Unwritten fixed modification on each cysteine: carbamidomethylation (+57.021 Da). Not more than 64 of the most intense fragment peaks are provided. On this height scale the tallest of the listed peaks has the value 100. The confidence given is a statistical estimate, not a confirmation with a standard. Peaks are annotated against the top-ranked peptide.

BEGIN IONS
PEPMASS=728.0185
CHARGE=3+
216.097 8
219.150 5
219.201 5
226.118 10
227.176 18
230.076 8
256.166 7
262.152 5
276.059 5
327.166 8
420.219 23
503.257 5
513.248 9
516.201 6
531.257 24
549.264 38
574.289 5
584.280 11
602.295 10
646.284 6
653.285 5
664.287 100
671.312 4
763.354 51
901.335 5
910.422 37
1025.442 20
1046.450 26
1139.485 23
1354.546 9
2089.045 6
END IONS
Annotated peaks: [(664.287, "y6"), (763.354, "y7"), (549.264, "y5"), (910.422, "y8"), (531.257, "y5-H2O"), (1139.485, "y10"), (420.219, "y4"), (1025.442, "y9"), (227.176, "b2"), (226.118, "internal PAG"), (216.097, "internal SQ"), (327.166, "internal PAGT"), (230.076, "internal ND"), (646.284, "y6-H2O"), (262.152, "y2")]
Sequence: LIPAGTGFASQNDFVDEGTSR - good, 90%
Molecular formula: C94H144N26O34 | Share of listed intensity explained: 76% | Cleavages seen: 9 of 20 | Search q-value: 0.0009 | Precursor neutral mass: 2181.034 Da | Residues whose order the peaks leave open: P3-Q11, G18-T19, S20-R21

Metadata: Species listed for the study: Synechococcus sp. and Picosynechococcus sp. PCC 7002. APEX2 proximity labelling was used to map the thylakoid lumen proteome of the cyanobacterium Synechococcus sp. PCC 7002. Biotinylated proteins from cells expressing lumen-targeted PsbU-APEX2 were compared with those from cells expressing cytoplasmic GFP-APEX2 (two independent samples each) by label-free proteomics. Experimental condition: strain: PCC 7002; material: cells; medium: A+ medium, 37 °C, continuous light; treatment: biotin-phenol 2.5 mM 30 min then H2O2 10 mM 1 min (APEX2 labelling); extract: streptavidin enrichment of biotinylated proteins, on-bead trypsin digest. Peptides were generated by digestion with trypsin. The experiment used Q Exactive HF-X as its mass spectrometer. Peaks come from MaxQuant's processed lists, in which most multiply charged fragments are given as 1+.